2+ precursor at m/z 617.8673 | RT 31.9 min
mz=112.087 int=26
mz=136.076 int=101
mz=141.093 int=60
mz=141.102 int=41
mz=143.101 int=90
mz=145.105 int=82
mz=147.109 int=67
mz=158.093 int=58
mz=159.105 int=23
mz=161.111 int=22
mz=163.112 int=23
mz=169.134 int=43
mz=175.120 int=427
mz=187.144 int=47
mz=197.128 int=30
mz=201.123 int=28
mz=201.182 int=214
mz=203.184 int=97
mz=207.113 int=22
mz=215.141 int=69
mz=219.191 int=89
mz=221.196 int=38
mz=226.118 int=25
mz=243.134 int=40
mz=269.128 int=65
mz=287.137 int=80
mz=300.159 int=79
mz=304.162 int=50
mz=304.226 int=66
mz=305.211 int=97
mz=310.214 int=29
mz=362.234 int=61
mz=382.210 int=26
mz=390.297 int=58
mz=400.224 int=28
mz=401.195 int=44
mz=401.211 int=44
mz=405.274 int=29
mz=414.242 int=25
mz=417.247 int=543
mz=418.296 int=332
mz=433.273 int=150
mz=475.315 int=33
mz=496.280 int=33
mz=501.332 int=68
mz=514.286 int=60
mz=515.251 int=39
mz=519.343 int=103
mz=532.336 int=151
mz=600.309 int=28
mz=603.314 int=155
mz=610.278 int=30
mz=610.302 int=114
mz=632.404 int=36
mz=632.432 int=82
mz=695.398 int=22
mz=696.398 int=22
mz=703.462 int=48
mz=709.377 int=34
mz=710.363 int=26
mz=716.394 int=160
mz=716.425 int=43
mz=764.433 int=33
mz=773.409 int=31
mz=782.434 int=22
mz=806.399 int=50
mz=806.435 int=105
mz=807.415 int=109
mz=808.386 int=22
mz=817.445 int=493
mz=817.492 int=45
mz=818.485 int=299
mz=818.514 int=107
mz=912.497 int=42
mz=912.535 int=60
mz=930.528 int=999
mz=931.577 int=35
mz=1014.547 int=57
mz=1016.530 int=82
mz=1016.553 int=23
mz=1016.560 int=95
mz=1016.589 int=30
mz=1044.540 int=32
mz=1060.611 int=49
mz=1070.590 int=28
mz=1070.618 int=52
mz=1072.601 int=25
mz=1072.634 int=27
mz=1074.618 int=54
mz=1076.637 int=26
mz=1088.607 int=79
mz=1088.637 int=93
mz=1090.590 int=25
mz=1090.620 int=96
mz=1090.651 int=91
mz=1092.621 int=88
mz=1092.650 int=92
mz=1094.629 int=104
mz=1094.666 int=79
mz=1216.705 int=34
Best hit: (itraq8)-LTLADIER, 99%
Formula: C47[13C]7H95N14[15N]O17; Calculated mass: 1233.7236 Da; Precursor error: -2.8 ppm; Cleavages seen: 7 of 7; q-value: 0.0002; Protein: EF-hand domain-containing protein (SLC25A12, A0ABI7Z6T5); Precursor neutral mass: 1233.720 Da; Residues the ladder does not order: none
Assignments:
- 112.09: imm(R-NH3)
- 158.09: y1-NH3
- 175.12: y1
- 287.14: y2-NH3
- 304.16: y2
- 305.21: whole tag
- 390.30: a1
- 400.22: y3-NH3
- 417.25: y3
- 418.30: b1
- 501.33: b2-H2O
- 515.25: y4-NH3
- 519.34: b2
- 603.31: y5
- 632.43: b3
- 703.46: b4
- 716.39: y6
- 817.45: y7
- 818.49: b5
- 931.58: b6
- 1060.61: b7

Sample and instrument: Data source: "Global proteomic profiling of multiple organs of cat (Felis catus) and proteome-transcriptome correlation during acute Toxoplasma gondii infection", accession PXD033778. The biological material was derived from Felis catus. Sample conditions: time: 7 days post-infection. Digestion: trypsin. Instrument of acquisition: TripleTOF 5600.